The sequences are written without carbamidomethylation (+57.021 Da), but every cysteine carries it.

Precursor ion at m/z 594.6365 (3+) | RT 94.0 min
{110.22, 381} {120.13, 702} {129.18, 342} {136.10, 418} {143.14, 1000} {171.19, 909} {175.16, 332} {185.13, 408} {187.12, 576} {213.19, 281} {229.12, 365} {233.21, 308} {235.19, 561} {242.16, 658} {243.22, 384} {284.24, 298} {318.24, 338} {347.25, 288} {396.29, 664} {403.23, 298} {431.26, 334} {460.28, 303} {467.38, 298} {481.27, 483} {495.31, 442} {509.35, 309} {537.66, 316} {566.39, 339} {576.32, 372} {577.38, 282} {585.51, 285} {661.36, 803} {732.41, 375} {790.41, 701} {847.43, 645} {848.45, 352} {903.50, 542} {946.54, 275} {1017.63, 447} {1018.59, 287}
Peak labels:
175.16,y1
347.25,y3
460.28,y4
661.36,y6
790.41,y7
903.50,y8
431.26,b8-H2O 2+
235.19,a2
136.10,imm Y
Proposed sequence: MMPGYLSVLESNLTAR 90%
Mass error: +1.4 ppm
Bond coverage: 6 of 15
Measured neutral mass: 1780.888 Da
Residues whose order the peaks leave open: M1-V8, S11-N12, T14-A15

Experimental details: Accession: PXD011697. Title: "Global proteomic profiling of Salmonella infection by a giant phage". Derived from Salmonella phage SPN3US. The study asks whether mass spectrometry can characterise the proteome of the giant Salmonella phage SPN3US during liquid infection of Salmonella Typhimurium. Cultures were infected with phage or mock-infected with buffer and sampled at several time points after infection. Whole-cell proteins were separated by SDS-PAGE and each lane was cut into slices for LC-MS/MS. Sample details: material: cells; medium: M9CA medium with glucose. The protease here was trypsin. Measurements were performed with Orbitrap Fusion Lumos as the instrument. Fragments were measured at unit resolution, so match them within 0.5 m/z.